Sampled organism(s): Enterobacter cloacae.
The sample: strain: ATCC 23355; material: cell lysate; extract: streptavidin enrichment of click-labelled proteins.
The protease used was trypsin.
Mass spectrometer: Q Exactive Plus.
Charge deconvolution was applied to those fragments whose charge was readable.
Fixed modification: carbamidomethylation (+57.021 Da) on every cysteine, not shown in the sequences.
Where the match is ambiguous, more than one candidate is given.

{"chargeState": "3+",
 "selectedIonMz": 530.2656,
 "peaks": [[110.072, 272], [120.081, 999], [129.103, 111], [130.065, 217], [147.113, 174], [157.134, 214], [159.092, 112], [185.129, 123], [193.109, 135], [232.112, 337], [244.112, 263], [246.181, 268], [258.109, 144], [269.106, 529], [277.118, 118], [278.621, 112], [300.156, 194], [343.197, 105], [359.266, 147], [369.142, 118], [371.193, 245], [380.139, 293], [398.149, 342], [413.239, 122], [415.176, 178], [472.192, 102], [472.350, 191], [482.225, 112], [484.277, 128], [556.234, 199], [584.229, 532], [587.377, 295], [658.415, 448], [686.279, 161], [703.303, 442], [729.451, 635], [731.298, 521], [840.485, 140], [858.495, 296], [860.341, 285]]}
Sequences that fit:
  HMEWFEAADLIVK [confident, 99%]
Molecular formula: C74H109N17O20S
Theoretical neutral mass: 1587.7755 Da
Precursor mass error: -0.4 ppm
Share of listed intensity explained: 78%
Bond coverage: 11 of 12
Precursor neutral mass: 1587.775 Da
Assignments: {"110.072": "imm. H", "120.081": "imm. F", "129.103": "y1-H2O", "147.113": "y1", "159.092": "imm. W", "246.181": "y2", "258.109": "internal AAD", "269.106": "b2", "277.118": "internal FE", "300.156": "internal ADL", "359.266": "y3", "371.193": "internal AADL", "380.139": "b3-H2O", "398.149": "b3", "413.239": "internal ADLI", "472.350": "y4", "556.234": "a4", "584.229": "b4", "587.377": "y5", "658.415": "y6", "703.303": "a5", "729.451": "y7", "731.298": "b5", "840.485": "y8-H2O", "858.495": "y8", "860.341": "b6"}